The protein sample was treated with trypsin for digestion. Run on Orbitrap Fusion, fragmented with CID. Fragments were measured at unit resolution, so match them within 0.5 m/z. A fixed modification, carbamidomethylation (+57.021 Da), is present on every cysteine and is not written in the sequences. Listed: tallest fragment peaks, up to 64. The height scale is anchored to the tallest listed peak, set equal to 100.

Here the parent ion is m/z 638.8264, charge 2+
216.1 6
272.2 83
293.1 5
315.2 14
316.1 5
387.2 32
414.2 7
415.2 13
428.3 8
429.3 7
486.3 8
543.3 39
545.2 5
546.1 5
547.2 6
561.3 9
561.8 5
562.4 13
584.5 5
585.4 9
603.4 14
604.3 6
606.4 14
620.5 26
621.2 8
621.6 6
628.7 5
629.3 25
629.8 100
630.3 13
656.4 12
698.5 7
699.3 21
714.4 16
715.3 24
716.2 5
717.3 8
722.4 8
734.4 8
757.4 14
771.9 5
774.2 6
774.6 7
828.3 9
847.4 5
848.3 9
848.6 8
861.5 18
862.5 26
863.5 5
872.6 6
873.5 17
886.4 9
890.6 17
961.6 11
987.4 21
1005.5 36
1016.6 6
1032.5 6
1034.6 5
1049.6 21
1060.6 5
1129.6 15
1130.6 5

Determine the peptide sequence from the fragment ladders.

Taking the precursor at m/z 638.8264 with its charge of 2+, we get a neutral mass of 1275.638 Da.

Starting from water plus a proton (19.018), the y series reads from the C-terminus:
y2 272.2: +253.2 = perhaps P + R (order unknown)
y3 387.2: +115.0 = D
y4 486.3: +99.1 = V
y5 543.3: +57.0 = G
y6 656.4: +113.1 = L/I
y7 757.4: +101.0 = T
y8 886.4: +129.0 = E
y9 1049.6: +163.2 = Y
The whole peptide (MH+) lies 227.0 above the last y ion, matching perhaps A + R, or K/Q + V, or L/I + N (order unknown)

From the N-terminus, the b series, with one proton (1.007) as its origin:
b? 621.2: +620.2 = a gap, left open
b? 734.4: +113.2 = L/I
b? 890.6: +156.2 = perhaps R, or G + V (order unknown)
b? 1005.5: +114.9 = D
Last b -> MH+ - H2O (whole peptide): 253.1 = perhaps P + R (order unknown)

Putting the steps together: [227.0 Da]YETLGVD[253.2 Da]. This is not a full sequence. Read L as L or I.

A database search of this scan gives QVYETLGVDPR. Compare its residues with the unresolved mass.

227.0 Da is QV, whose residues add up to 227.127.
253.2 Da is PR, whose residues add up to 253.154.
Its calculated mass is 1275.646 Da, and the precursor gives 1275.638.

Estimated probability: 0.99
Fragment ions:
* 272.2 = y2+
* 387.2 = y3+
* 486.3 = y4+
* 543.3 = y5+
* 656.4 = y6+
* 757.4 = y7+
* 886.4 = y8+
* 1049.6 = y9+
* 621.2 = b5+
* 734.4 = b6+
* 890.6 = b8+
* 1005.5 = b9+
* 1032.5 = y9-NH3+
* 603.4 = b5-H2O+
* 717.3 = b6-NH3+
* 872.6 = b8-H2O+
* 873.5 = b8-NH3+
* 987.4 = b9-H2O+
* 862.5 = a8+
* 629.8 = precursor-H2O++